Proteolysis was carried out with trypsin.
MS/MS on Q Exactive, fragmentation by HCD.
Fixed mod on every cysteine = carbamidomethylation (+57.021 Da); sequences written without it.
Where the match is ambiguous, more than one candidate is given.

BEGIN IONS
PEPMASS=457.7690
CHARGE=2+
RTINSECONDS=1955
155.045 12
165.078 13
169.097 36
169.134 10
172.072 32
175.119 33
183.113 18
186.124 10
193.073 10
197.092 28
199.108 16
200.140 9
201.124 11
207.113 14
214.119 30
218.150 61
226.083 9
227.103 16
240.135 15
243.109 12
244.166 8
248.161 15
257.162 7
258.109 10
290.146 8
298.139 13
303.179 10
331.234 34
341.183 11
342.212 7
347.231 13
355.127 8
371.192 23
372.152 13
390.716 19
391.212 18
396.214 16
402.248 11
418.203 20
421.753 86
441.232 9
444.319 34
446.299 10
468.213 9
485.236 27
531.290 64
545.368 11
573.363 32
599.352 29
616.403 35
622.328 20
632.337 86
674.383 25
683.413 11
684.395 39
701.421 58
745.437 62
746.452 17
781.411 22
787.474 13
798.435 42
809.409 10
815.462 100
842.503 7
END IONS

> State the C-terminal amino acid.
It is lysine (K).

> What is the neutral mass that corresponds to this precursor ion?
913.523 Da. Working: subtract the proton mass 1.00728 from the m/z, then multiply by 2.

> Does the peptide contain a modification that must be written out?
No, nothing to report.

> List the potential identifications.
VNQELIAK [99%]

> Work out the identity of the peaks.
| m/z | ion |
|---|---|
| 186.124 | a2 |
| 197.092 | b2-NH3 |
| 200.140 | y2-H2O |
| 201.124 | y2-NH3 |
| 214.119 | b2 |
| 218.150 | y2 |
| 331.234 | y3 |
| 342.212 | y6-H2O²⁺ |
| 371.192 | internal QEL |
| 372.152 | internal NQE |
| 444.319 | y4 |
| 485.236 | internal NQEL |
| 573.363 | y5 |
| 683.413 | y6-H2O |
| 684.395 | y6-NH3 |
| 701.421 | y6 |
| 798.435 | y7-NH3 |
| 815.462 | y7 |
Apparently also in the isolation window: APEAVVVTK (2+), giving b2 169.097, y2 248.161, b3 298.139, y3 347.231, y4 446.299, y5 545.368, y6 616.403, y8 842.503